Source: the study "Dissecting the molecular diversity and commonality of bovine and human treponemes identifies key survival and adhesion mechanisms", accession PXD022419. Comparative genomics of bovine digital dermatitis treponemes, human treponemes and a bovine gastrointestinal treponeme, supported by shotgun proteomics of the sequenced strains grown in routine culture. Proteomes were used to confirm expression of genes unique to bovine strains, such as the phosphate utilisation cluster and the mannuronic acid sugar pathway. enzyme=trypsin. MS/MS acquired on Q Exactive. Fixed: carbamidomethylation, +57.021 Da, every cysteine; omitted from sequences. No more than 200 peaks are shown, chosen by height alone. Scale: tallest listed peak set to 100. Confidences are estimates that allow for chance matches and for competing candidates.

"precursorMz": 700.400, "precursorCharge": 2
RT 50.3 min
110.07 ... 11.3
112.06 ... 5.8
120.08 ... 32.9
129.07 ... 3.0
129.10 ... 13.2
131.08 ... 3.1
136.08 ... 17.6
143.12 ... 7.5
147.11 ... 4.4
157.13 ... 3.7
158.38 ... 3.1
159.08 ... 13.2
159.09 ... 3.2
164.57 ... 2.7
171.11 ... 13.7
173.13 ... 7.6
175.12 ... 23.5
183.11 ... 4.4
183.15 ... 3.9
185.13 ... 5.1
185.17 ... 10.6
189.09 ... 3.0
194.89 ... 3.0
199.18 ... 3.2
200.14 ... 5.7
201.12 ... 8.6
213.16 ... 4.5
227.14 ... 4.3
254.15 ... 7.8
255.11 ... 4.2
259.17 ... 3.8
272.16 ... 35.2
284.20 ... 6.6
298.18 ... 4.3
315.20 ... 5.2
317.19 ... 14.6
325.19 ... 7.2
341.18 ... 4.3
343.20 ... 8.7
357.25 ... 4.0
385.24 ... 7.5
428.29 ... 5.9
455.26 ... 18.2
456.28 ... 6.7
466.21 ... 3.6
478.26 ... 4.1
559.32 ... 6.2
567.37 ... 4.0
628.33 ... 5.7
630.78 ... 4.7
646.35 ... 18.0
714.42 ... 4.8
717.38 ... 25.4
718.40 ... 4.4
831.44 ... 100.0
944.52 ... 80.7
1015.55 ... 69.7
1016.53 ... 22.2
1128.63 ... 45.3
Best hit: TGILAINASIEAAR, 99%
Modifications: none | Chemical formula: C60H106N18O20 | Calculated mass: 1398.7831 Da | Explained intensity: 68% | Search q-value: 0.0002
Annotated peaks:
a2	131.08
int. GI-CO	143.12
int. LA-CO	157.13
b2	159.08
int. GI	171.11
int. SI-CO	173.13
y1	175.12
int. SI-H2O	183.11
int. LA	185.13
int. SI	201.12
b3-H2O	254.15
b3	272.16
int. GIL	284.20
y3	317.19
a4	357.25
b4	385.24
a5	428.29
b5	456.28
y5	559.32
y6	646.35
y7	717.38
y8	831.44
y9	944.52
y10	1015.55
y11	1128.63